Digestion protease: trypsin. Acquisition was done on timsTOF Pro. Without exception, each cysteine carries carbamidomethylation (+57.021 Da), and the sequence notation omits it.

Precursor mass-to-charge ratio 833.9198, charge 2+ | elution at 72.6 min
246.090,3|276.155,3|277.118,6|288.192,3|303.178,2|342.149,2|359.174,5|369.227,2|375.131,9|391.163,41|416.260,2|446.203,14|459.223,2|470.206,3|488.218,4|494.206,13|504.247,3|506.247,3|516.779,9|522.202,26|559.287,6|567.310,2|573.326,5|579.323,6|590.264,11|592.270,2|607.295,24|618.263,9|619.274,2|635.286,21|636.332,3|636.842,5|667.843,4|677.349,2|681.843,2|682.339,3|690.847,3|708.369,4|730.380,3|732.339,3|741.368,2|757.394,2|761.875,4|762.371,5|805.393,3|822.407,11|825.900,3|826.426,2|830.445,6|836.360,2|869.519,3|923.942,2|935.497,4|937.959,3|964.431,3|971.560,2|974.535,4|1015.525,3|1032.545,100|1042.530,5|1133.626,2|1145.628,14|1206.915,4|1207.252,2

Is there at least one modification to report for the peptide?
Nope.

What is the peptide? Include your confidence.
FENMLPINEYIQR
Assignment confidence: firm, 99%

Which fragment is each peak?
303.178 [y2]; 416.260 [y3]; 579.323 [y4]; 708.369 [y5]; 822.407 [y6]; 935.497 [y7]; 1032.545 [y8]; 516.779 [y8 2+]; 1145.628 [y9]; 573.326 [y9 2+]; 277.118 [b2]; 391.163 [b3]; 522.202 [b4]; 635.286 [b5]; 732.339 [b6]; 805.393 [y6-NH3]; 1015.525 [y8-NH3]; 618.263 [b5-NH3]; 494.206 [a4]; 607.295 [a5]; 246.090 [int(NM)]; 359.174 [int(NML)]; 375.131 [int(ENM)]; 488.218 [int(ENML)]; 730.380 [int(PINEYI)]

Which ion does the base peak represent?
You are looking at y8 at m/z 1032.545, which corresponds to the last 8 residues (PINEYIQR), charge 1+.

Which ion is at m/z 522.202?
What appears at m/z 522.202 is b4, namely the first 4 residues (FENM), charge 1+.